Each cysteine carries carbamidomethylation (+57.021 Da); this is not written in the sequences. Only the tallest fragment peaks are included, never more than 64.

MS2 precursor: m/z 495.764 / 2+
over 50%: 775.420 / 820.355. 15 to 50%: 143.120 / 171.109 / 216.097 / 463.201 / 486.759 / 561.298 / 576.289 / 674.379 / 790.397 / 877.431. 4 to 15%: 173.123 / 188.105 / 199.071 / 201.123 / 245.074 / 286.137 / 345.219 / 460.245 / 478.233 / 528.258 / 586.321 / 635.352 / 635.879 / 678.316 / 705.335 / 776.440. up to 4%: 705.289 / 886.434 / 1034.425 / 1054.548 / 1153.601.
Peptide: SQTITDGLR (0.99)
Formula: C40H71N13O16; Monoisotopic mass: 989.5142 Da; Intensity explained: 40%; Backbone bonds with an ion: 5 of 8; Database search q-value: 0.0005; Measured neutral mass: 989.513 Da
Assigned peaks:
- 188.105: a2
- 199.071: b2-NH3
- 216.097: b2
- 286.137: internal-DGL
- 345.219: y3
- 460.245: y4
- 486.759: prec-H2O++
- 561.298: y5
- 674.379: y6
- 775.420: y7

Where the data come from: Experimental condition: organism: Schwanniomyces etchellsii; strain: CECT 11406; material: yeast cells. Proteolysis: trypsin. Run on TripleTOF 6600+.